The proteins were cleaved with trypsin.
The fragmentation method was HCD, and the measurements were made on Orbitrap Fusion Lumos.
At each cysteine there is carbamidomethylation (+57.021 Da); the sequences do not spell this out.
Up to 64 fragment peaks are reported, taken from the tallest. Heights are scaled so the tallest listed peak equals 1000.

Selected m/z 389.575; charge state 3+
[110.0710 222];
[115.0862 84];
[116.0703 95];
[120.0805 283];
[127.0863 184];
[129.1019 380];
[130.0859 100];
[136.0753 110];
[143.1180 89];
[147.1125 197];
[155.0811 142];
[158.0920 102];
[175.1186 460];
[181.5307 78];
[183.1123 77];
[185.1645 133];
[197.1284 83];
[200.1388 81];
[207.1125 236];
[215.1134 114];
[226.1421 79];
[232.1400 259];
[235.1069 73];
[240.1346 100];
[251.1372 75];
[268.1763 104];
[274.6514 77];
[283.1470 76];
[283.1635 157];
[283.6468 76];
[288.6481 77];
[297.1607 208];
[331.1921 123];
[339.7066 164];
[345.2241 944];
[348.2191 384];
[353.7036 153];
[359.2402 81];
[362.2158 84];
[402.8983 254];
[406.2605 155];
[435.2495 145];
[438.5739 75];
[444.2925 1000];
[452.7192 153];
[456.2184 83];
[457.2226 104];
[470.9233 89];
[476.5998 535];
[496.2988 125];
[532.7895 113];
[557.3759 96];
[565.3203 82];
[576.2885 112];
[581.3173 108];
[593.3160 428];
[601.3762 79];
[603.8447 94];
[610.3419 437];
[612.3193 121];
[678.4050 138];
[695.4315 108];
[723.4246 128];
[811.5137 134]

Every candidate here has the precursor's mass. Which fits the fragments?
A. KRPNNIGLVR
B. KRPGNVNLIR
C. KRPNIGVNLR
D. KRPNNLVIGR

D; KRPNNLVIGR. Count of matched b and y ions: 7 for A, 1 for B, 2 for C and 9 for D.

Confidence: firm, 99%
Matched peaks: y1 +R 175.12, y2 +G 232.14, y3 +I 345.22, y4 +V 444.29, y5 +L 557.38, b4 496.30, b5 +N 610.34, b6 +L 723.42, b6++ 362.22, y1-NH3 158.09, y2-NH3 215.11, b2-NH3 268.18, b5-NH3 593.32, b5-NH3++ 297.16, b6-NH3++ 353.70, a6 695.43